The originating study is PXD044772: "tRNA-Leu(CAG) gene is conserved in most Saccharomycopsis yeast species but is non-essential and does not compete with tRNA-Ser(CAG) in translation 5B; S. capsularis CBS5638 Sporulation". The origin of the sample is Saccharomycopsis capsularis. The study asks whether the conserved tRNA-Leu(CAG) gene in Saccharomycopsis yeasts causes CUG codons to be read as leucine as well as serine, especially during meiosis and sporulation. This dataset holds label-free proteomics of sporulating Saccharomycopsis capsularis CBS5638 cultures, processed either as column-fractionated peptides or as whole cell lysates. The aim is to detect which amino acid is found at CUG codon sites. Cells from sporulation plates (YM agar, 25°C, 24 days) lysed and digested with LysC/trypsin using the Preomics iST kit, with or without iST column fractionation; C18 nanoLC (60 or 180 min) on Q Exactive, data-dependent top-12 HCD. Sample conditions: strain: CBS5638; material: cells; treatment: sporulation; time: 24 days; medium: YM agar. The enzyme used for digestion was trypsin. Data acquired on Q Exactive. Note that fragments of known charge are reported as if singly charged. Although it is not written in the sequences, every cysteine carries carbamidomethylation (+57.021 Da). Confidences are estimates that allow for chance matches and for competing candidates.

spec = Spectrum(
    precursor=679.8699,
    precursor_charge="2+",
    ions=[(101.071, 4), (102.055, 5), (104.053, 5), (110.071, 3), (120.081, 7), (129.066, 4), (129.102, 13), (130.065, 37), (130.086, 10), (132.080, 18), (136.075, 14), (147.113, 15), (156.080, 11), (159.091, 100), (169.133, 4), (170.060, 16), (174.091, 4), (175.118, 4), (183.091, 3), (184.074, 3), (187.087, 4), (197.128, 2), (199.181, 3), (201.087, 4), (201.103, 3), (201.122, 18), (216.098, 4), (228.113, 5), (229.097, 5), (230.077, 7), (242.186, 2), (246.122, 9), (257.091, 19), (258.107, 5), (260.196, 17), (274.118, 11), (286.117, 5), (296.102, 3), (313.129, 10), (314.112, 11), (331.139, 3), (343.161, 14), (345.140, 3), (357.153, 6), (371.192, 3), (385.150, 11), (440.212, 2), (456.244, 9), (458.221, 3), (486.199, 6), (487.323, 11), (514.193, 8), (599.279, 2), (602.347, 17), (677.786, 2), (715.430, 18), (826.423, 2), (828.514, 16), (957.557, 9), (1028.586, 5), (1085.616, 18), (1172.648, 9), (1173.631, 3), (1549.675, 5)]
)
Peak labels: 147.113 y1, 260.196 y2, 487.323 y4, 602.347 y5, 715.430 y6, 828.514 y7, 957.557 y8, 1028.586 y9, 1085.616 y10, 1172.648 y11, 274.118 b2, 331.139 b3, 129.102 y1-H2O, 130.086 y1-NH3, 242.186 y2-H2O, 313.129 b3-H2O, 246.122 a2, 101.071 int GA-CO, 129.066 int GA, 201.087 int AE, 216.098 int SGA, 230.077 int DN, 258.107 int GAE, 343.161 int IDN, 345.140 int SGAE, 371.192 int GAEL, 456.244 int LIDN, 102.055 immonium E, 159.091 immonium W
Possible identities:
1. WSGAELIDNILK (99%)
PTMs: none | Formula: C62H99N15O19 | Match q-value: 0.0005 | Neutral mass: 1357.725 Da | Residues the ladder does not order: N9-I10